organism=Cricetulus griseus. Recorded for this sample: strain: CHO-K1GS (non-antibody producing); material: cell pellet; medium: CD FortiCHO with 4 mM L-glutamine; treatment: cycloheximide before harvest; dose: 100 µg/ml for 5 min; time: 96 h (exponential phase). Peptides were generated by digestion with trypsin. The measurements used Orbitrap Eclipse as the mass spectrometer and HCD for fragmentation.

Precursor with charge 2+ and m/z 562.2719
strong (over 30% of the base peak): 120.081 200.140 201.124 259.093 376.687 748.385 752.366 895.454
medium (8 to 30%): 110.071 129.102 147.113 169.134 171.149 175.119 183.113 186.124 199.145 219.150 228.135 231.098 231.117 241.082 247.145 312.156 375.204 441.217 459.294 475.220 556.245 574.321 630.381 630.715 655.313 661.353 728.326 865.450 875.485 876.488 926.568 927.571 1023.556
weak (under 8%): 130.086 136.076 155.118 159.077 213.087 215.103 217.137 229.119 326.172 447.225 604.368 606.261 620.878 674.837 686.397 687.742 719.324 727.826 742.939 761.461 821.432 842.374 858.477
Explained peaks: y1 +K (147.113), y3 +YM (441.217), y4 +D (556.245), y5 +V (655.313), y6 +P (752.366), y6^2 (376.687), y7 +I (865.450), b2 +EE (259.093), y1-H2O (129.102), y1-NH3 (130.086), b2-H2O (241.082), a2 (231.098), PVD internal (312.156), PVDY internal (475.220), PVDYM internal (606.261), imm Y (136.076)
Possible identities:
* EEIPVDYMK	0.99
Precursor mass error: +2.3 ppm; Share of listed intensity explained: 36%; Neutral mass: 1122.529 Da